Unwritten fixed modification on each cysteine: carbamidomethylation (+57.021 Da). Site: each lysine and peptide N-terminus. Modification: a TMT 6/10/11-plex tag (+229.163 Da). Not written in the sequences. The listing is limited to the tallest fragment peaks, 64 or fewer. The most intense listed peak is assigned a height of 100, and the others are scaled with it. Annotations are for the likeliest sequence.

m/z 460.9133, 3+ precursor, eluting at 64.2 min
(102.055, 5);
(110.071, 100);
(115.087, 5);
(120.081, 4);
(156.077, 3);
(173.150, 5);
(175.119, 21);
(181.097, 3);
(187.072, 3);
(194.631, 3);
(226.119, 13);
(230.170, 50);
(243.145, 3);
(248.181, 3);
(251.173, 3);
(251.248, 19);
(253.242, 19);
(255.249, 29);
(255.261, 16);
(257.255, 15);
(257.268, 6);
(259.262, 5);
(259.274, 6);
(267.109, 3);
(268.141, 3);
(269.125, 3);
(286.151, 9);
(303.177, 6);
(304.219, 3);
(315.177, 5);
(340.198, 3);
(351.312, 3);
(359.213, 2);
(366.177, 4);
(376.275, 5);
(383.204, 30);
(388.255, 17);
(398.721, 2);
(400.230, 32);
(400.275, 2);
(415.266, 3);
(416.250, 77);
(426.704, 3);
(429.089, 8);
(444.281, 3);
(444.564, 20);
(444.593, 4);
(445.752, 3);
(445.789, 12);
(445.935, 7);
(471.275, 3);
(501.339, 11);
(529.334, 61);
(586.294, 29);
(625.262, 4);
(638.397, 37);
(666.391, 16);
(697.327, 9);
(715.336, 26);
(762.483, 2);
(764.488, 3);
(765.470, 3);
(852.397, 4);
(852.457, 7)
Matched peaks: [(175.119, "y1+"), (303.177, "y2+"), (400.230, "y3+"), (586.294, "y5+"), (715.336, "y6+"), (852.397, "y7+"), (426.704, "y7++"), (416.250, "b1+"), (529.334, "b2+"), (666.391, "b3+"), (852.457, "b5+"), (286.151, "y2-NH3+"), (383.204, "y3-NH3+"), (697.327, "y6-H2O+"), (388.255, "a1+"), (501.339, "a2+"), (638.397, "a3+"), (187.072, "int(EG)"), (226.119, "int(PQ)"), (267.109, "int(HE)"), (102.055, "imm E"), (110.071, "imm H"), (230.170, "tag ion")]
Putative peptide: WLHEGEPQR (confidence 99%)
Modifications: only the fixed ones
Elemental formula: C59[13C]4H94N17[15N]O17
Precursor mass error: +2.3 ppm
Share of listed intensity explained: 69%
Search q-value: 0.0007
Neutral mass: 1379.718 Da

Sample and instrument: Taxon: Cyprinodon variegatus. Conditions of this sample: run type: fraction series; material: liver; sex: male; TMT mix: 5 ethinyl estradiol 100 ng/L pools and 5 solvent control (DMSO) pools; time: 7 days exposure. The protease here was trypsin. Run on LTQ Orbitrap Elite.